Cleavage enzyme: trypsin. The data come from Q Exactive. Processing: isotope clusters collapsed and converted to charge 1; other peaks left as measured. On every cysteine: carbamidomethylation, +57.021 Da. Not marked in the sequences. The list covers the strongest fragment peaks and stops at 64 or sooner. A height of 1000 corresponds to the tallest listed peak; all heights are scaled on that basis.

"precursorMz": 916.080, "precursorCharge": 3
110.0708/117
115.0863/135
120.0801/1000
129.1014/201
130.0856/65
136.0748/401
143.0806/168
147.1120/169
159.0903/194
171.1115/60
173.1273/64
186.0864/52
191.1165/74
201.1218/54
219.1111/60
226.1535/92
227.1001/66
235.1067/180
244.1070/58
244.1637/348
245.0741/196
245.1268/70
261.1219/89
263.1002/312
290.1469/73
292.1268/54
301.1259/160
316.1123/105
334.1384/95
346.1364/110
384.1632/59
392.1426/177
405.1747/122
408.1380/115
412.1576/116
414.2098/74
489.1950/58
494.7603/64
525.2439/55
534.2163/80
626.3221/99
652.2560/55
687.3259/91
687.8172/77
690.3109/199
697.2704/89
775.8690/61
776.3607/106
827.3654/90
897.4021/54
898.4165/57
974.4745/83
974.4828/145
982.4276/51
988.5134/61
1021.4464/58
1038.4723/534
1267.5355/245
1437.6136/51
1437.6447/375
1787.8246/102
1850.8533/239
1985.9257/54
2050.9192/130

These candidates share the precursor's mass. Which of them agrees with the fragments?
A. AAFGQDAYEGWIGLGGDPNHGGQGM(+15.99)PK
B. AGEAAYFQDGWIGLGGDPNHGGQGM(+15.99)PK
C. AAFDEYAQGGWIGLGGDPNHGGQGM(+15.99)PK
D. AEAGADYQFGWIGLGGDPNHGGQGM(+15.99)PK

C, which is AAFDEYAQGGWIGLGGDPNHGGQGM(+15.99)PK. How many b and y ions does each candidate match? 9 for A, 7 for B, 11 for C and 7 for D.

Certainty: near certain
Interpreted peaks: imm(H) (110.0708) | a2 (115.0863) | imm(F) (120.0801) | y1-18 (129.1014) | y1-17 (130.0856) | imm(Y) (136.0748) | b2 (143.0806) | y1 (147.1120) | imm(W) (159.0903) | IG internal (171.1115) | QG internal (186.0864) | AF-28 internal (191.1165) | AF internal (219.1111) | y2-18 (226.1535) | YA internal (235.1067) | GW internal (244.1070) | y2 (244.1637) | DE internal (245.0741) | FD internal (263.1002) | b3 (290.1469) | GGW internal (301.1259) | AFD internal (334.1384) | FDE internal (392.1426) | b4 (405.1747) | DEY internal (408.1380) | GGWI internal (414.2098) | b5 (534.2163) | y7-64 (626.3221) | y16^2+ (775.8690) | y10-64 (974.4745) | y10-17 (1021.4464) | y10 (1038.4723) | y13 (1267.5355) | y15 (1437.6447) | y19 (1850.8533)